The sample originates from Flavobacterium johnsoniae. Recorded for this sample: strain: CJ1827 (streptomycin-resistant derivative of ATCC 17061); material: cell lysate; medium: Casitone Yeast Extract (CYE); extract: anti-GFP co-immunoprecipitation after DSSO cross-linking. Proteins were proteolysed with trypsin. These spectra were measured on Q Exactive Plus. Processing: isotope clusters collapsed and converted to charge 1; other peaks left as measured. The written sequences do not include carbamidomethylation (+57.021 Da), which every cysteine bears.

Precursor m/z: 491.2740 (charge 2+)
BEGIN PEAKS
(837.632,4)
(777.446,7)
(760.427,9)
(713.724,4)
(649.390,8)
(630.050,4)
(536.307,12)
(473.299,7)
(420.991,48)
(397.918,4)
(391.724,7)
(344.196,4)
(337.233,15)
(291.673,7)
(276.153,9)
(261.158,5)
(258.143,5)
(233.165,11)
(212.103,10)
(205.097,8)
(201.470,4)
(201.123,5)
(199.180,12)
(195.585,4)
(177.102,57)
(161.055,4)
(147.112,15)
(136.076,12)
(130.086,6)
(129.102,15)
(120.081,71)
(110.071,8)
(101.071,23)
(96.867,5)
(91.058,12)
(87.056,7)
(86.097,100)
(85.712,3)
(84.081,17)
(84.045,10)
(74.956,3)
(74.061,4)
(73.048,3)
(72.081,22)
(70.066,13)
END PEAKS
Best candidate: GFQLFLEK
Probability correct: 0.99
Error: +0.3 ppm; Share of listed intensity explained: 62%; Backbone bonds with an ion: 5 of 7; Source protein: Peptidase family S41 (SAMN05444388_11686, A0A1M5VB91); Species: Flavobacterium johnsoniae; Order not shown by the fragments: G1-F2, F5-L6
Matched peaks:
84.045 → imm(E-H2O)
84.081 → imm(K-NH3)
86.097 → imm(L/I)
101.071 → imm(Q)
120.081 → imm(F)
129.102 → y1-H2O
130.086 → y1-NH3
147.112 → y1
177.102 → a2
205.097 → b2
233.165 → internal LF-CO
258.143 → y2-H2O
261.158 → internal LF
276.153 → y2
536.307 → y4
649.390 → y5
760.427 → y6-NH3
777.446 → y6